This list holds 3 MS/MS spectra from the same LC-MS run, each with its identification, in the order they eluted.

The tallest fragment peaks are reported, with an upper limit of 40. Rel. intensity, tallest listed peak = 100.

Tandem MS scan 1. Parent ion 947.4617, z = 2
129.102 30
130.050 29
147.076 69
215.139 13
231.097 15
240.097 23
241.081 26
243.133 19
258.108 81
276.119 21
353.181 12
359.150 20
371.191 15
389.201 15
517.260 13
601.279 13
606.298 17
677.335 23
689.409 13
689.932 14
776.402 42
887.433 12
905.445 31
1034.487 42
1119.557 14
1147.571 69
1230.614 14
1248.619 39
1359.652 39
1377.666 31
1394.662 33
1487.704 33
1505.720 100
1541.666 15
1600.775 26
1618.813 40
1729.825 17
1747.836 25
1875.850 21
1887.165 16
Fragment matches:
147.076  y1 +Q
276.119  y2 +E
389.201  y3 +L
517.260  y4 +Q
606.298  b5
677.335  b6 +A
776.402  b7 +V
905.445  b8 +E
1034.487  b9 +E
1147.571  b10 +L
1248.619  b11 +T
1377.666  b12 +E
1505.720  b13 +Q
1618.813  b14 +L
1747.836  b15 +E
130.050  y1-NH3
258.108  y2-H2O
371.191  y3-H2O
887.433  b8-H2O
1230.614  b11-H2O
1359.652  b12-H2O
1487.704  b13-H2O
1729.825  b15-H2O
215.139  int(LT)
231.097  int(TE)
243.133  int(EL)
Putative peptide: [Gln->pyro-Glu]-QKHTQAVEELTEQLEQ
Confidence in the match: 0.99
Lower-ranked matches: none close
Chemical formula: C80H128N22O31 | Precursor mass error: -1.4 ppm | Observed mass: 1892.909 Da

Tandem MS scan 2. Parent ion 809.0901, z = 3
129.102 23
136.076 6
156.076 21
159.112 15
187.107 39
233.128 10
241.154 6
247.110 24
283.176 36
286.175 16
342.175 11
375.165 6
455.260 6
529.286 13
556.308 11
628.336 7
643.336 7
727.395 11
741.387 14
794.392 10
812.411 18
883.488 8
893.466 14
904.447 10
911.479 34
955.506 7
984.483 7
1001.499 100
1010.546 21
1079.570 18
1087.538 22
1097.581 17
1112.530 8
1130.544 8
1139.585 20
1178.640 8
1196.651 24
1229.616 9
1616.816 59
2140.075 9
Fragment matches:
156.076  y1 +H
342.175  y3 +SV
455.260  y4 +L
556.308  y5 +T
741.387  y7 +NA
904.447  y8 +Y
1001.499  y9 +P
1130.544  y10 +E
1229.616  y11 +V
2140.075  y20
187.107  b2 +SV
286.175  b3 +V
1097.581  b11
1196.651  b12 +V
984.483  y9-NH3
1112.530  y10-H2O
1079.570  b11-H2O
1178.640  b12-H2O
159.112  a2
375.165  int(PYN)
136.076  Imm-Y
Putative peptide: SVVPSPKVSDTVVEPYNATLSVH
Confidence in the match: 0.99
Lower-ranked matches: none close
Chemical formula: C108H173N27O36 | Precursor mass error: -2.1 ppm | Observed mass: 2424.248 Da

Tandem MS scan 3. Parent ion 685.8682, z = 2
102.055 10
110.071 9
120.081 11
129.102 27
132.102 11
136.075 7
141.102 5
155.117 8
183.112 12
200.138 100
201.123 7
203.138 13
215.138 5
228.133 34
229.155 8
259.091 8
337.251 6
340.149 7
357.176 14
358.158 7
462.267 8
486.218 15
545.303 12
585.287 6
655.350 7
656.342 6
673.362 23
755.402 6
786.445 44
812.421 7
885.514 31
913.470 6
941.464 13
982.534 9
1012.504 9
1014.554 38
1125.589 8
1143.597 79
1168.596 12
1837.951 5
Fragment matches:
132.102  y1 +L
203.138  y2 +A
545.303  y5 +RGE
673.362  y6 +Q
786.445  y7 +L
885.514  y8 +V
1014.554  y9 +E
1143.597  y10 +E
228.133  b2 +NI
357.176  b3 +E
486.218  b4 +E
585.287  b5 +V
982.534  b8 +LQR
1168.596  b10 +GE
655.350  y6-H2O
1125.589  y10-H2O
340.149  b3-NH3
200.138  a2
259.091  int(EE)
358.158  int(EEV)
102.055  Imm-E
Putative peptide: NIEEVLQRGEAL
Confidence in the match: 0.99
Lower-ranked matches: none close
Chemical formula: C58H99N17O21 | Precursor mass error: +1.2 ppm | Observed mass: 1369.722 Da

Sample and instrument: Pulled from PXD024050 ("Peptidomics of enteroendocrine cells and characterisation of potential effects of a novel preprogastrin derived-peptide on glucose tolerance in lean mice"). Material from Mus musculus was analysed. Peptidomics of mouse enteroendocrine cells (FACS-purified NeuroD1/YFP-positive cells), gastrointestinal tissue and primary intestinal culture supernatants to identify novel gut-derived peptides. Designs include regional comparison along the gut, basal versus forskolin/IBMX/glucose-stimulated secretion, and lean versus high fat diet-fed mice. Selected candidate peptides were then tested in vivo for effects on glucose tolerance. The peptides were analyzed without enzymatic digestion. Spectra were acquired on Q Exactive.